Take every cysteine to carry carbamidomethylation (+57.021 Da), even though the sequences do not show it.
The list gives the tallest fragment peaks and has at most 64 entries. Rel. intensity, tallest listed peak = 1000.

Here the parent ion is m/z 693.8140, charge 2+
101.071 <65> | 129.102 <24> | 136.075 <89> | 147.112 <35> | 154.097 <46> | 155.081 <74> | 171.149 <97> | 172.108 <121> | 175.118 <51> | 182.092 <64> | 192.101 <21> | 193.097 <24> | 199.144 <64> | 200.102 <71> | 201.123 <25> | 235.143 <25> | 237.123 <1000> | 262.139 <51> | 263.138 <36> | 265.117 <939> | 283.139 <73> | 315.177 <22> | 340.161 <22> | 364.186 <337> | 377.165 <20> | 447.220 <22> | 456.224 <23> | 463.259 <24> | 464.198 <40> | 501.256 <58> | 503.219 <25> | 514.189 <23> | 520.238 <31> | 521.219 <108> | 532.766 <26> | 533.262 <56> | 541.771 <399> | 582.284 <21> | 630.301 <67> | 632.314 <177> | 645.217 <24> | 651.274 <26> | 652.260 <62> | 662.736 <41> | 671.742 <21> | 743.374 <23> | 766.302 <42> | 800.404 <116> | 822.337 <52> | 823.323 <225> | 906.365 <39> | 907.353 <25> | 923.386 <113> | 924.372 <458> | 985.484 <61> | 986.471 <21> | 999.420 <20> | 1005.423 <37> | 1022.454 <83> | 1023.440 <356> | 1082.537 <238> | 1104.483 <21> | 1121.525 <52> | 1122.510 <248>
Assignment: TYVVTGNMGSN(deam)DK
Match probability: 99%
PTMs: deamidation on N11
Monoisotopic mass: 1385.6133 Da
Mass error: +0.1 ppm
Protein match: Desmoglein-1 (DSG1, Q02413)
Location: 391-403
Organism: Homo sapiens
Precursor neutral mass: 1385.613 Da
Annotation: y1 +K at 147.112 | y2 +D at 262.139 | y3 +N(deam) at 377.165 | y4 +S at 464.198 | y5 +G at 521.219 | y6 +M at 652.260 | y7 +N at 766.302 | y8 +G at 823.323 | y9 +T at 924.372 | y10 +V at 1023.440 | y11 +V at 1122.510 | b2 +TY at 265.117 | b3 +V at 364.186 | y1-18 at 129.102 | y9-18 at 906.365 | y9-17 at 907.353 | y10-18 at 1005.423 | a2 at 237.123 | internal-VV-28 at 171.149 | internal-VV at 199.144 | internal-VT at 201.123 | internal-YV-28 at 235.143 | internal-YV at 263.138 | imm Y at 136.075

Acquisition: Species: Homo sapiens. The protease used was trypsin. Fragmentation was carried out by HCD.